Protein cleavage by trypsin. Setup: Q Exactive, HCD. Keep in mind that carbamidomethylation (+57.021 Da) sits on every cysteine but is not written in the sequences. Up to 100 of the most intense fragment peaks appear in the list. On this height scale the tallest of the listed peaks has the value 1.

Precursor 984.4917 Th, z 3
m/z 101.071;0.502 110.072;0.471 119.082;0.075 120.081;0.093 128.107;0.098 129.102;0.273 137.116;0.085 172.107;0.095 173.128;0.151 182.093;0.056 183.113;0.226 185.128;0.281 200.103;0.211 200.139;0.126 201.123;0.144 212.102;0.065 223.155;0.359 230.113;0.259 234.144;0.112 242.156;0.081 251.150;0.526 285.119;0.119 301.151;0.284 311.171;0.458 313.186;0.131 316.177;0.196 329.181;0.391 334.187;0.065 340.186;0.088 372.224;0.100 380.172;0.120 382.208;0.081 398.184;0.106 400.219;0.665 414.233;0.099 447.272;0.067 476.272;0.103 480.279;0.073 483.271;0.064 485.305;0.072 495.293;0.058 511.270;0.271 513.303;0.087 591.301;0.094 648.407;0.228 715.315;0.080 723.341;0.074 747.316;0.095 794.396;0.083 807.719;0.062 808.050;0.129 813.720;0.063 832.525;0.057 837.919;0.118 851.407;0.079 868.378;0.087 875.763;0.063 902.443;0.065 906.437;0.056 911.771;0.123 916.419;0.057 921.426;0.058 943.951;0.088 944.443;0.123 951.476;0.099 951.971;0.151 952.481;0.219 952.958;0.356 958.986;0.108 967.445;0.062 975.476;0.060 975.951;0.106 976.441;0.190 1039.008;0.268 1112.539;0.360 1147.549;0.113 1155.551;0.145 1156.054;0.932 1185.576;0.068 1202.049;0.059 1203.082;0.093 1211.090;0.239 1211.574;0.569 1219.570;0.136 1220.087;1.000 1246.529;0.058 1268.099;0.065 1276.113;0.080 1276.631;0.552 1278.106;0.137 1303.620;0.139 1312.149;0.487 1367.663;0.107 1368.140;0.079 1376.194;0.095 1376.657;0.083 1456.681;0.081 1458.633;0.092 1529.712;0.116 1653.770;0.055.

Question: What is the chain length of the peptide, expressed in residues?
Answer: Number of residues: 24.

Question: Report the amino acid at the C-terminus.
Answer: It is arginine (R).

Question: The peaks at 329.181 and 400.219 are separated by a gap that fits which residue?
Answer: Between the peaks lies a gap of 71.038, matching alanine (A), for which the residue mass is 71.037.

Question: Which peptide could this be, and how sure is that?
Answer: VTQAIQSFCLEK(+8)IEEMLENAER(+10)ER(+10) (99%)

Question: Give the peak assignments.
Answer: Imm-Q at 101.071 | Imm-F at 120.081 | int(QA-CO) at 172.107 | a2 at 173.128 | b2-H2O at 183.113 | y1 at 185.128 | int(QA) at 200.103 | b2 at 201.123 | int(TQ-H2O) at 212.102 | int(TQ) at 230.113 | int(TQA) at 301.151 | b3-H2O at 311.171 | int(QAI) at 313.186 | b3 at 329.181 | a4 at 372.224 | b4-H2O at 382.208 | b4 at 400.219 | int(TQAI) at 414.233 | y3 at 480.279 | a5 at 485.305 | b5-H2O at 495.293 | b5 at 513.303 | y6 at 794.396 | y13(2+) at 837.919 | y14(2+) at 902.443 | y15(2+) at 958.986 | y16(2+) at 1039.008 | y17(2+) at 1112.539 | y18-NH3(2+) at 1147.549 | y18(2+) at 1156.054 | y19-H2O(2+) at 1211.090 | y19-NH3(2+) at 1211.574 | y19(2+) at 1220.087 | y20(2+) at 1276.631 | y21-NH3(2+) at 1303.620 | y21(2+) at 1312.149 | y22-NH3(2+) at 1367.663

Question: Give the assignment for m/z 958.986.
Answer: What appears at m/z 958.986 is y15(2+), namely the last 15 residues (LEKIEEMLENAERER), charge 2+.

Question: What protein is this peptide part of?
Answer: Double-strand break repair protein MRE11 (MRE11, P49959), residues 328 to 351.